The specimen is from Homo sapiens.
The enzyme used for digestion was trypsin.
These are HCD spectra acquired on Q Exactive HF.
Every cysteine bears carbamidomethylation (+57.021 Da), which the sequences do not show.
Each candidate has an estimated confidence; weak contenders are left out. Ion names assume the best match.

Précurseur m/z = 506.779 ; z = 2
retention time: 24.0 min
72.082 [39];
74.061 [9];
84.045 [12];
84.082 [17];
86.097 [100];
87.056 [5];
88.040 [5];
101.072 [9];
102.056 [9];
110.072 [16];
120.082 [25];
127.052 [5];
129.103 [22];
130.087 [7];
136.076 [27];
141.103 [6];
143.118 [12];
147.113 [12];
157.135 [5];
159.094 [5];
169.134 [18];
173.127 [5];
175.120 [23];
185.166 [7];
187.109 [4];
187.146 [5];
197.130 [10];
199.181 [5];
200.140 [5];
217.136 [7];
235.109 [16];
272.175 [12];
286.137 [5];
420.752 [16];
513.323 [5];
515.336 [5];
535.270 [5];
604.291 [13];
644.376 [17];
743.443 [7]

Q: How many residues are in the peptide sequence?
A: 9 residues in total.

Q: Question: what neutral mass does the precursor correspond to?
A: A neutral mass of 1011.543 Da follows from (m/z − 1.00728) × 2.

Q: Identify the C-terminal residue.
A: R (arginine).

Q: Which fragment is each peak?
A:
mz,ion
175.120,y1 +R
515.336,y4 +QLV
644.376,y5 +E
743.443,y6 +V
420.752,y7^2+ +P
72.082,imm. V
84.045,imm. E-H2O
86.097,imm. L/I
88.040,imm. D
101.072,imm. Q
102.056,imm. E

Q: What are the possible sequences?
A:
1. GDPVEQLVR 0.99

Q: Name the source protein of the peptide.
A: Tensin-2 (TNS2, Q63HR2), residues 1192 to 1200.

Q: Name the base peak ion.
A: The identity of the m/z 86.097 peak is imm. L/I: the immonium ion of leucine or isoleucine.

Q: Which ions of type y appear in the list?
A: y1, y4, y5, y6 and y7.

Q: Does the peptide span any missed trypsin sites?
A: None were missed.